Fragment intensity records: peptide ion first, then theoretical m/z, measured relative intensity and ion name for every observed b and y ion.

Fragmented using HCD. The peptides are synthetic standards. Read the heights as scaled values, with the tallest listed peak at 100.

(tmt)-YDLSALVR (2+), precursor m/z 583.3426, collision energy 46
175.119 = 100 y1, 274.187 = 9 y2, 387.271 = 4 y3, 393.234 = 15 b1, 458.309 = 7 y4, 508.260 = 73 b2, 545.341 = 9 y5, 621.345 = 33 b3,
658.425 = 47 y6, 708.377 = 76 b4, 773.452 = 8 y7, 779.414 = 44 b5, 892.498 = 7 b6

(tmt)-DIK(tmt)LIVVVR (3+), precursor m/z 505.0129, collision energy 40
175.119 = 89 y1, 274.187 = 6 y2, 345.197 = 30 b1, 373.256 = 7 y3, 408.273 = 28 b3 2+, 458.281 = 6 b2, 464.815 = 66 b4 2+, 472.324 = 13 y4,
521.357 = 100 b5 2+, 528.379 = 8 y7 2+, 570.891 = 83 b6 2+, 584.921 = 38 y8 2+, 585.408 = 33 y5, 620.426 = 29 b7 2+, 698.492 = 13 y6, 815.539 = 2 b3,
928.623 = 3 b4, 1041.707 = 2 b5, 1140.776 = 2 b6

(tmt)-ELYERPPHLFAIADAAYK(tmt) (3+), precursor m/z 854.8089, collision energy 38
359.213 = 64 b1, 376.276 = 91 y1, 472.297 = 30 b2, 539.339 = 55 y2, 610.376 = 41 y3, 626.338 = 40 b8 2+, 635.360 = 29 b3, 681.413 = 100 y4,
682.880 = 40 b9 2+, 756.414 = 69 b10 2+, 764.403 = 33 b4, 791.933 = 65 b11 2+, 796.440 = 34 y5, 821.961 = 12 y13 2+, 848.475 = 34 b12 2+, 867.477 = 54 y6,
883.993 = 15 b13 2+, 900.012 = 11 y14 2+, 920.504 = 25 b5, 941.507 = 100 b14 2+, 977.025 = 24 b15 2+, 980.561 = 23 y7, 1012.544 = 28 b16 2+, 1046.065 = 11 y16 2+,
1051.599 = 23 y8, 1102.607 = 15 y17 2+, 1198.667 = 19 y9, 1311.751 = 8 y10

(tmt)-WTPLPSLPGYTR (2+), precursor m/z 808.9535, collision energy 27
175.119 = 14 y1, 416.250 = 61 b1, 517.297 = 100 b2, 593.304 = 18 y5, 601.332 = 5 y11 2+, 727.434 = 31 b4, 890.473 = 28 y8, 911.519 = 3 b6,
1003.557 = 2 y9, 1024.603 = 22 b7, 1100.610 = 72 y10, 1201.658 = 32 y11, 1442.788 = 4 b11